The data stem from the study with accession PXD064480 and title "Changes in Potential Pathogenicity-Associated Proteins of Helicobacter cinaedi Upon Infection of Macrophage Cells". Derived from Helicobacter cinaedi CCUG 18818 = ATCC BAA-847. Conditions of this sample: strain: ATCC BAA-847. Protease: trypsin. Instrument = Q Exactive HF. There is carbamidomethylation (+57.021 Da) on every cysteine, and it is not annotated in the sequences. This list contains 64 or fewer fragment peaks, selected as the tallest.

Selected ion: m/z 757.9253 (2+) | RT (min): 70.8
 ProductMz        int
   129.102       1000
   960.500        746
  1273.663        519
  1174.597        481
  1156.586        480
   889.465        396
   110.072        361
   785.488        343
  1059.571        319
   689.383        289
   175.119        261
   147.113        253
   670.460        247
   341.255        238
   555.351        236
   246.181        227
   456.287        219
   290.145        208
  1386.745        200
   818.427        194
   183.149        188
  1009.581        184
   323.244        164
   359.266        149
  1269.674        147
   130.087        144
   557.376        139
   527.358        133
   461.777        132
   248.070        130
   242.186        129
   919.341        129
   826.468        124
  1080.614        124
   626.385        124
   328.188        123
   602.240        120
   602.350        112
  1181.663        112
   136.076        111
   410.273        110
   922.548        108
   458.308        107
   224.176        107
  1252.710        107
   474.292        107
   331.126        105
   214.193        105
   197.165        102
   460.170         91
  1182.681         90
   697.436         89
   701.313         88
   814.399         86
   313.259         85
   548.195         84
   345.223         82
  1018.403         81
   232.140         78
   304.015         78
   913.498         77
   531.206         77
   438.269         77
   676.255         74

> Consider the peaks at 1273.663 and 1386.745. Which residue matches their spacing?
The spacing comes out at 113.082. That corresponds to leucine or isoleucine (L/I), residue mass 113.084.

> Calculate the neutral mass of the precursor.
Evaluating 2 × (m/z − 1.00728) gives 1513.836 Da.

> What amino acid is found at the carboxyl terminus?
K, lysine.

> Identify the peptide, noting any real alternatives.
- KLVDVAAESGADIVK, probability 0.99

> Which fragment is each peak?
129.10 [y(1)-H2O] | 130.09 [y(1)-NH3] | 147.11 [y(1)] | 214.19 [a(2)] | 224.18 [b(2)-H2O] | 242.19 [b(2)] | 246.18 [y(2)] | 313.26 [a(3)] | 323.24 [b(3)-H2O] | 328.19 [internal LVD] | 331.13 [internal SGAD] | 341.26 [b(3)] | 359.27 [y(3)] | 438.27 [b(4)-H2O] | 474.29 [y(4)] | 527.36 [a(5)] | 555.35 [b(5)] | 602.35 [y(6)] | 626.39 [b(6)] | 689.38 [y(7)] | 818.43 [y(8)] | 826.47 [b(8)] | 889.47 [y(9)] | 913.50 [b(9)] | 960.50 [y(10)] | 1059.57 [y(11)] | 1156.59 [b(12)] | 1174.60 [y(12)] | 1269.67 [b(13)] | 1273.66 [y(13)] | 1386.75 [y(14)]

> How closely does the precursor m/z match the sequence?
Referenced to the computed m/z of 757.9249, the error is +0.6 ppm.

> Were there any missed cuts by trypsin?
Total missed: 1 (after K1).

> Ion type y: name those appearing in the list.
y1, y2, y3, y4, y6, y7, y8, y9, y10, y11, y12, y13 and y14.

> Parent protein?
N-acetylneuraminate synthase (neuB, A0AAI8MNA6), residues 23 to 37.